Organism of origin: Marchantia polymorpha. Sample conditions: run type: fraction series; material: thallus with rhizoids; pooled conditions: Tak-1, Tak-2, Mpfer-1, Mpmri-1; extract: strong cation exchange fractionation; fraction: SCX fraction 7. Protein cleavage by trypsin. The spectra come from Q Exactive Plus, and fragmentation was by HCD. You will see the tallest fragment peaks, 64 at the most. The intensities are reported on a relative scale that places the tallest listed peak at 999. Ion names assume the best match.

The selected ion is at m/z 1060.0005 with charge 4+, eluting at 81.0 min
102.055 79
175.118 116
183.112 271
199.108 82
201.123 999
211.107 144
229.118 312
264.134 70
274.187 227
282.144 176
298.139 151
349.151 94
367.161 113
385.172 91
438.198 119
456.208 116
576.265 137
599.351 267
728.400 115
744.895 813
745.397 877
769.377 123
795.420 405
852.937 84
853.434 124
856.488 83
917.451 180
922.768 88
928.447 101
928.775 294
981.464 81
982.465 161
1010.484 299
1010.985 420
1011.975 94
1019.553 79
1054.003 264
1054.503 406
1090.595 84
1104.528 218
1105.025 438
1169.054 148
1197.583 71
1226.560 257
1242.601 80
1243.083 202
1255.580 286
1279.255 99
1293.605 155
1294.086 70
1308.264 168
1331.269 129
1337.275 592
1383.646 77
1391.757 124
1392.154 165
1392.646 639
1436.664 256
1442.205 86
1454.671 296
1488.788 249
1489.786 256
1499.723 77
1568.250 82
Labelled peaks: 102.055 a1, 175.118 y1, 199.108 PT internal, 201.123 a2, 211.107 b2-H2O, 229.118 b2, 274.187 y2, 298.139 b3-H2O, 385.172 b4-H2O, 456.208 b5-H2O, 576.265 PTTFE internal, 599.351 y5, 728.400 y6, 744.895 y13++, 745.397 y13++ M+1, 795.420 y14++, 852.937 y15++, 853.434 y15++ M+1, 856.488 y7, 917.451 y16++, 928.447 y25+++, 928.775 y25+++ M+1, 1010.484 y18++, 1010.985 y18++ M+1, 1019.553 y8, 1054.003 y19++, 1054.503 y19++ M+1, 1090.595 y9, 1104.528 y20++, 1105.025 y20++ M+1, 1169.054 y21++, 1242.601 y22++, 1383.646 y25-NH3++, 1391.757 y12, 1392.154 y25++, 1436.664 b14-H2O, 1454.671 b14, 1488.788 y13, 1489.786 y13 M+1
Top hit: EVSSASSDVIQHDVPTTFETSGEEDTPPGFAYKEPVEVR - 99%
Bonds covered: 19 of 38 | Taxon: Marchantia polymorpha | Neutral mass: 4235.973 Da | Stretches of unproven order: E1-V2, S3-V14, P15-T17, G22-E23, P28-F30, P35-E37